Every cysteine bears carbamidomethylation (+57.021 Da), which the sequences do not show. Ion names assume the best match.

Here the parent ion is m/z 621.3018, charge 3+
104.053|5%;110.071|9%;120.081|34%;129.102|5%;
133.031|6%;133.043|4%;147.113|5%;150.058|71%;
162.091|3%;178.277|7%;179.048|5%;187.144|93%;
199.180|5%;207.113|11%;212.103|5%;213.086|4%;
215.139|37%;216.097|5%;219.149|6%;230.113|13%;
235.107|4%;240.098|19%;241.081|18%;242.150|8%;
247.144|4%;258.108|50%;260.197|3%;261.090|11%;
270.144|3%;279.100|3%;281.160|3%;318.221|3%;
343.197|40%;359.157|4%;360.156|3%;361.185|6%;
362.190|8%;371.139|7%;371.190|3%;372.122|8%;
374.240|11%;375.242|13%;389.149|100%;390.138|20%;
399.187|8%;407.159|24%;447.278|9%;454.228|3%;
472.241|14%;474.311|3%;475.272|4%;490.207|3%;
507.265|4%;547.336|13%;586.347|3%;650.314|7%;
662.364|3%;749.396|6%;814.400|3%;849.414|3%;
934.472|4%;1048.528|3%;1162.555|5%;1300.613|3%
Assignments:
147.113,y1
547.336,y4
662.364,y5
749.396,y6
934.472,y8
1048.528,y9
1162.555,y10
650.314,y11++
235.107,b2
814.400,b7
129.102,y1-H2O
849.414,y15-NH3++
399.187,b7-NH3++
207.113,a2
110.071,imm H
120.081,imm F
Likeliest peptide: FSSQIHNNGQSDFRPK [fairly confident]
Calculated mass: 1860.8867 Da | Precursor mass error: -1.7 ppm | Cleavages seen: 9 of 15 | Protein: Lysyl oxidase homolog 2 (LOXL2, Q9Y4K0) | Protein positions: 599-614 | Organism: Homo sapiens | Observed mass: 1860.884 Da | Order taken from the database: F1-S2, S3-I5, G9-Q10, F13-P15

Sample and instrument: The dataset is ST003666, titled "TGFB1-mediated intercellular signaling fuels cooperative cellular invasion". Source organism: Homo sapiens. Conditions of this sample: material: conditioned medium; strain: follower subpopulation. Digestion of the proteins employed trypsin. Data were collected with HCD fragmentation on Thermo Orbitrap Fusion Lumos Tribrid.